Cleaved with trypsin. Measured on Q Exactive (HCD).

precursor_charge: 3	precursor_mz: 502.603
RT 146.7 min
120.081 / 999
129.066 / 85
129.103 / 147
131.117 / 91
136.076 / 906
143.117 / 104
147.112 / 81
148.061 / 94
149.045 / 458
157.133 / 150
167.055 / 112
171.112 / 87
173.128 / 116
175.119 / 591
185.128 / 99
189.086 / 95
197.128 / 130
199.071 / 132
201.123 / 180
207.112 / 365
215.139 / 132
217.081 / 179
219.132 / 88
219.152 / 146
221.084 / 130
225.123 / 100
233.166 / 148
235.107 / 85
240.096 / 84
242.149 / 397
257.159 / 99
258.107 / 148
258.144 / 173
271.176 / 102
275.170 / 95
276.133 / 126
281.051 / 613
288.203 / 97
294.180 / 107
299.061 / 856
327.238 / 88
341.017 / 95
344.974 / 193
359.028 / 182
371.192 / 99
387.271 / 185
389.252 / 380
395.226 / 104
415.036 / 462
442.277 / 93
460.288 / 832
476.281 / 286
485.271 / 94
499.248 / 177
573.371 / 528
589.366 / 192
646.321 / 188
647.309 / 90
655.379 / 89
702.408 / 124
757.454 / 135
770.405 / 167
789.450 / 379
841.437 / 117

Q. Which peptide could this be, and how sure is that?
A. {"LQEQFASELATLR": "99%"}

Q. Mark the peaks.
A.
imm F 120.081
y1 175.119
b2-NH3 225.123
b2 242.149
y2-NH3 271.176
y2 288.203
b3 371.192
y3 389.252
y7++ 395.226
y4-H2O 442.277
y4 460.288
b4 499.248
y5 573.371
b5 646.321
y6 702.408
y7 789.450

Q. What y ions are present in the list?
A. y1, y2, y3, y4, y5, y6 and y7.

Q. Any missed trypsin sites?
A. The peptide contains none.

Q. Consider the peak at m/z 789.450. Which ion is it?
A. m/z 789.450 is due to y7, that is, the last 7 residues (SELATLR), charge 1+.

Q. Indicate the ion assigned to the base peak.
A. Ion imm F is the peak at m/z 120.081: the immonium ion of phenylalanine.